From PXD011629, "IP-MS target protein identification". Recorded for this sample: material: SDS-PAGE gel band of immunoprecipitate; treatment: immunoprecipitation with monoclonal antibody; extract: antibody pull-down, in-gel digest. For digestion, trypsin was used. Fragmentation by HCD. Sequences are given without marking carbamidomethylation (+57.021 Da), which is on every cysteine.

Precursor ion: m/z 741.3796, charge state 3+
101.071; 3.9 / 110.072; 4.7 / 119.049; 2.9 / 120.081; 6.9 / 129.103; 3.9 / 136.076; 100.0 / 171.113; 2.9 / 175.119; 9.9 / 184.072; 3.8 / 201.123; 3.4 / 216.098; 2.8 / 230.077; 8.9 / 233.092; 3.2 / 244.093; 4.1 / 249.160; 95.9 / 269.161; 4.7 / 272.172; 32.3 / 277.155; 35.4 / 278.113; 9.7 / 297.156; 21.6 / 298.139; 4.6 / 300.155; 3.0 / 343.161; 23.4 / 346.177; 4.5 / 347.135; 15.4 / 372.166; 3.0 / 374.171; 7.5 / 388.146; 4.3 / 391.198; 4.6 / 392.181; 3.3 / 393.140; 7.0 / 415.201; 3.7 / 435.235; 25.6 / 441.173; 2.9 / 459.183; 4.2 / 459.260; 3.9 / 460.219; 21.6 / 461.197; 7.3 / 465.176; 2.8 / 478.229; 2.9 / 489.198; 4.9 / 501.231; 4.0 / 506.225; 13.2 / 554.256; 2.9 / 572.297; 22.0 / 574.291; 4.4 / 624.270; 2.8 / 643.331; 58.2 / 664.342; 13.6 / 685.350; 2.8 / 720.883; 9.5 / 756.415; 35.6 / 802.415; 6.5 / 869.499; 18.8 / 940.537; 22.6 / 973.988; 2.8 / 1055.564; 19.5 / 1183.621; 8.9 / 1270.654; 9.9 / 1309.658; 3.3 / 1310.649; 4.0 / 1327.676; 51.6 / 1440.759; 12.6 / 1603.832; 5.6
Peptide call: IYNS[Formyl]IYIGSQDALIAHYPR
Probability: 80%
Observed mass: 2221.117 Da
Marked peaks: 136.076 = imm Y, 249.160 = a2+, 643.331 = y5+, 1327.676 = y12+, 756.415 = y6+, 277.155 = b2+, 272.172 = y2+, 435.235 = y3+, 343.161 = internal NS[Formyl]I, 940.537 = y8+, 572.297 = y4+, 1055.564 = y9+, 869.499 = y7+, 664.342 = y12++, 506.225 = b4+, 1440.759 = y13+, 175.119 = y1+, 1270.654 = y11+, 278.113 = internal YN, 720.883 = y13++, 1183.621 = y10+, 230.077 = internal NS[Formyl], 374.171 = b3-NH3+, 393.140 = internal YNS[Formyl], 802.415 = y14++, 1603.832 = y14+, 489.198 = b4-NH3+, 110.072 = imm H, 391.198 = b3+, 388.146 = internal GSQD, 244.093 = internal QD, 1310.649 = y12-NH3+, 101.071 = imm Q, 1309.658 = y12-H2O+, 392.181 = internal S[Formyl]IY, 300.155 = internal DAL, 372.166 = internal AHY, 478.229 = a4+, 171.113 = internal IG, 216.098 = internal SQ